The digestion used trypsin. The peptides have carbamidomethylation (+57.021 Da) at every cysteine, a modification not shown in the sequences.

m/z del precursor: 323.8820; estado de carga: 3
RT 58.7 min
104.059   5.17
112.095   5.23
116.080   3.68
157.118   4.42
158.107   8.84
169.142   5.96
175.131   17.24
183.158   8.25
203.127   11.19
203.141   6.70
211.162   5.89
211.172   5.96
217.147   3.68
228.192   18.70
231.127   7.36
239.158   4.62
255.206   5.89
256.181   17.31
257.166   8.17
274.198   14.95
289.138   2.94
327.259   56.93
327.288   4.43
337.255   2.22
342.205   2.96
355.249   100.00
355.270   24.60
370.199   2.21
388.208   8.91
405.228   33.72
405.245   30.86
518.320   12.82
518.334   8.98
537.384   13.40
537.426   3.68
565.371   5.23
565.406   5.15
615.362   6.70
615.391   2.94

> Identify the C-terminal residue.
Residue: arginine (R).

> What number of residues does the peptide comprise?
Its length is 8 residues.

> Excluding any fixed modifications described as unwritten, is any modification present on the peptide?
No, nothing to report.

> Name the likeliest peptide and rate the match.
RVVPIMVR - fairly high, 90%

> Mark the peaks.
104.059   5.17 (n/a)
112.095   5.23 (n/a)
116.080   3.68 (n/a)
157.118   4.42 (n/a)
158.107   8.84 (n/a)
169.142   5.96 (n/a)
175.131   17.24 (n/a)
183.158   8.25 (n/a)
203.127   11.19 (n/a)
203.141   6.70 (n/a)
211.162   5.89 (n/a)
211.172   5.96 (n/a)
217.147   3.68 (n/a)
228.192   18.70 (n/a)
231.127   7.36 (n/a)
239.158   4.62 (n/a)
255.206   5.89 (n/a)
256.181   17.31 (b2)
257.166   8.17 (y2-NH3)
274.198   14.95 (n/a)
289.138   2.94 (n/a)
327.259   56.93 (a3)
327.288   4.43 (n/a)
337.255   2.22 (n/a)
342.205   2.96 (n/a)
355.249   100.00 (b3)
355.270   24.60 (n/a)
370.199   2.21 (n/a)
388.208   8.91 (y3-NH3)
405.228   33.72 (y3)
405.245   30.86 (n/a)
518.320   12.82 (y4)
518.334   8.98 (n/a)
537.384   13.40 (n/a)
537.426   3.68 (n/a)
565.371   5.23 (b5)
565.406   5.15 (n/a)
615.362   6.70 (y5)
615.391   2.94 (n/a)